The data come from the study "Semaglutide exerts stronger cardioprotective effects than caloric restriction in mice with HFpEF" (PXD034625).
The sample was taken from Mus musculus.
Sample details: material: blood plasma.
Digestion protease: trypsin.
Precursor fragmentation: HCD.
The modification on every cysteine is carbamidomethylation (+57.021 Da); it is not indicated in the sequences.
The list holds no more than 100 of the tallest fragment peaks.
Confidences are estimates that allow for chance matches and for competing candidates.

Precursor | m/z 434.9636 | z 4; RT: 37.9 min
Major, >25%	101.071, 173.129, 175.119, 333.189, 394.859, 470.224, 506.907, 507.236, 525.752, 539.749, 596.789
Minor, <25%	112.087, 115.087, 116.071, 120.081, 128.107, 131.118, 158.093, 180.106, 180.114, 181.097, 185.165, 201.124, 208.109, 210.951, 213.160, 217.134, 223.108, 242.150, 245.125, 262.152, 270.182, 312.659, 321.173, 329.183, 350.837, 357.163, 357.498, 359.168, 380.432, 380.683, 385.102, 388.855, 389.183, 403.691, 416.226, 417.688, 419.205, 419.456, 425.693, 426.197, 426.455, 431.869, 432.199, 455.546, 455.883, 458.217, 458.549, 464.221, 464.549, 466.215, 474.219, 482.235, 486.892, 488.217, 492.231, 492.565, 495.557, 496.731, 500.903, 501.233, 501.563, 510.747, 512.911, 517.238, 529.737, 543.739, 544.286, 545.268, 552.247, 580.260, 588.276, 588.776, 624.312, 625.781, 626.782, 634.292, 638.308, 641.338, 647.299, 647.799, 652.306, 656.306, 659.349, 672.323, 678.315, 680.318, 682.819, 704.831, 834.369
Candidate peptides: {"SLQPEIQPFPQTASR, carrying a calcium ion in place of two protons (+37.947 Da) at an undetermined site": "good"}
Source protein: Histidine-rich glycoprotein (Hrg, Q9ESB3) | Protein positions: 488-502 | Observed mass: 1735.825 Da
Assigned peaks: Q immonium (101.071); R-NH3 immonium (112.087); F immonium (120.081); y1-NH3+ (158.093); a2+ (173.129); y1+ (175.119); b2+ (201.124); y2-NH3+ (245.125); y2+ (262.152); y6-H2O++ (321.173); b3+ (329.183); y3+ (333.189); y4-H2O+ (416.226); y5-H2O+ (544.286); y5-NH3+ (545.268); y6-H2O+ (641.338); y11-H2O++ (647.299); y11-H2O++ isotope (647.799); y11++ (656.306); y6+ (659.349); y12++ (704.831); b7+ (834.369)